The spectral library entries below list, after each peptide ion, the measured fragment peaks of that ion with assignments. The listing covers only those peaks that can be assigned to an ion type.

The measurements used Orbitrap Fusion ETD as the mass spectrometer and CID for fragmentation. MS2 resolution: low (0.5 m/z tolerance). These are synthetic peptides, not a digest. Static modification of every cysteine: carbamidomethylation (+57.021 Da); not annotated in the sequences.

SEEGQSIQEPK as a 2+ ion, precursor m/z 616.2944
[
217.00 [0.13] [b2]
244.14 [0.26] [y2]
346.14 [0.11] [b3]
355.18 [0.21] [y3-H2O]
373.18 [0.19] [y3]
499.41 [0.11] [y9-H2O++]
501.32 [0.33] [y4]
502.25 [0.07] [y4 iso1]
508.46 [0.35] [y9++]
513.23 [0.09] [b5-H2O]
531.23 [0.20] [b5]
607.54 [1.00] [precursor-H2O++]
701.33 [0.45] [y6]
702.35 [0.10] [y6 iso1]
713.31 [0.09] [b7-H2O]
731.30 [0.11] [b7]
829.46 [0.11] [y7]
841.30 [0.07] [b8-H2O]
842.37 [0.08] [b8-NH3]
859.39 [0.20] [b8]
886.44 [0.35] [y8]
887.46 [0.09] [y8 iso1]
970.40 [0.07] [b9-H2O]
988.43 [0.30] [b9]
989.35 [0.08] [b9 iso1]
1015.47 [0.28] [y9]
1016.51 [0.08] [y9 iso1]
]
Match confidence: 99%

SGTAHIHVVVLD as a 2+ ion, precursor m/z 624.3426
[
247.11 [0.08] [y2]
346.21 [0.04] [y3]
445.37 [0.03] [y4]
451.84 [0.26] [b9++]
501.43 [1.00] [b10++]
549.29 [0.07] [b6-H2O]
552.31 [0.03] [y10++]
557.94 [0.82] [b11++]
567.27 [0.05] [b6]
615.06 [0.20] [precursor-H2O++]
704.40 [0.04] [b7]
803.43 [0.08] [b8]
804.42 [0.02] [b8 iso1]
902.51 [0.23] [b9]
903.50 [0.06] [b9 iso1]
1001.54 [0.24] [b10]
]
Match confidence: 99%

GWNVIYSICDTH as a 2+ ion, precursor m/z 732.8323
[
341.18 [0.11] [b3-NH3]
358.19 [0.12] [b3]
429.30 [0.11] [a4]
457.22 [0.31] [b4]
532.25 [0.42] [y4]
553.26 [0.13] [b5-NH3]
570.31 [0.44] [b5]
645.35 [0.19] [y5]
704.57 [0.52] [y11++]
723.80 [1.00] [precursor-H2O++]
820.44 [0.19] [b7]
895.36 [0.98] [y7]
896.37 [0.21] [y7 iso1]
915.43 [0.20] [b8-H2O]
1008.47 [0.62] [y8]
1009.50 [0.14] [y8 iso1]
1221.54 [0.10] [y10]
]
Match confidence: 99%

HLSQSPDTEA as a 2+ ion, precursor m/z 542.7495
[
219.07 [0.03] [y2]
466.22 [0.07] [b4]
489.40 [0.72] [b9-H2O++]
498.35 [0.55] [b9++]
514.13 [0.04] [y5-H2O]
525.34 [0.14] [a5]
532.26 [0.12] [y5]
533.67 [1.00] [precursor-H2O++]
553.27 [0.13] [b5]
554.29 [0.03] [b5 iso1]
619.26 [0.07] [y6]
765.28 [0.05] [b7]
866.39 [0.13] [b8]
867.37 [0.05] [b8 iso1]
]
Match confidence: 99%

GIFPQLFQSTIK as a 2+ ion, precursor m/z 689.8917
[
318.18 [0.07] [b3]
448.29 [0.06] [y4]
531.41 [1.00] [y9++]
543.30 [0.07] [b5]
558.30 [0.06] [y5-H2O]
559.32 [0.06] [y5-NH3]
576.37 [0.11] [y5]
577.34 [0.05] [y5 iso1]
604.94 [0.67] [y10++]
656.36 [0.10] [b6]
661.60 [0.24] [y11++]
680.66 [0.39] [precursor-H2O++]
723.45 [0.10] [y6]
803.48 [0.06] [b7]
836.54 [0.05] [y7]
931.46 [0.06] [b8]
1061.60 [0.43] [y9]
1062.66 [0.06] [y9 iso1]
]
Match confidence: 99%

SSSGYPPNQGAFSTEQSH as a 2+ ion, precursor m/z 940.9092
[
454.23 [0.02] [a5]
464.20 [0.02] [b5-H2O]
688.34 [0.04] [y6]
700.40 [1.00] [y13++]
781.88 [0.05] [y14++]
790.38 [0.02] [b8]
818.37 [0.03] [y7-NH3]
835.40 [0.06] [y7]
918.50 [0.06] [b9]
919.45 [0.03] [b9 iso1]
931.70 [0.16] [precursor-H2O++]
963.38 [0.05] [y9]
1046.56 [0.03] [b11]
1302.62 [0.04] [y12]
1399.62 [0.40] [y13]
1400.72 [0.09] [y13 iso1]
]
Match confidence: 99%